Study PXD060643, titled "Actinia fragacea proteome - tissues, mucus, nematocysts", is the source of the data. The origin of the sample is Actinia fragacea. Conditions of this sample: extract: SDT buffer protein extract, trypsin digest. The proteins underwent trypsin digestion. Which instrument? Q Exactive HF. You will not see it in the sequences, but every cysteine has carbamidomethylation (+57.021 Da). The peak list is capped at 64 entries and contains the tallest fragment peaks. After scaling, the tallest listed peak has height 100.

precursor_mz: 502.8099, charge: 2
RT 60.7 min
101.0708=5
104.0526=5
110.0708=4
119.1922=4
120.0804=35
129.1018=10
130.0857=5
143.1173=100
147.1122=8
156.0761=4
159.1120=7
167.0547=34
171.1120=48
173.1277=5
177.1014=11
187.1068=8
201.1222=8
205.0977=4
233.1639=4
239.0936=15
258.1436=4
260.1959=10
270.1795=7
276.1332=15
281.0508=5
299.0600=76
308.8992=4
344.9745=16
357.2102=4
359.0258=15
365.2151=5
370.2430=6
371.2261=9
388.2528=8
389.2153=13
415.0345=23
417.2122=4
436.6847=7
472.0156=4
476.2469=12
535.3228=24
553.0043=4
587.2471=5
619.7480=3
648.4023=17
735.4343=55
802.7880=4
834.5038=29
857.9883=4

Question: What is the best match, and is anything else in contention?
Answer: GIVSLFQIK
Reliability: 0.99

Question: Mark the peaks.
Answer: Q immonium (101.0708), F immonium (120.0804), y1-H2O+ (129.1018), y1-NH3+ (130.0857), a2+ (143.1173), y1+ (147.1122), internal-VS-CO (159.1120), b2+ (171.1120), internal-SL-CO (173.1277), internal-VS (187.1068), internal-SL (201.1222), y2+ (260.1959), b3+ (270.1795), internal-FQ (276.1332), b4+ (357.2102), y3-H2O+ (370.2430), y3-NH3+ (371.2261), y3+ (388.2528), internal-LFQ (389.2153), internal-SLFQ (476.2469), y4+ (535.3228), y5+ (648.4023), y6+ (735.4343), y7+ (834.5038)

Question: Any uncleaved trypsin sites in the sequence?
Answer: Missed sites: 0.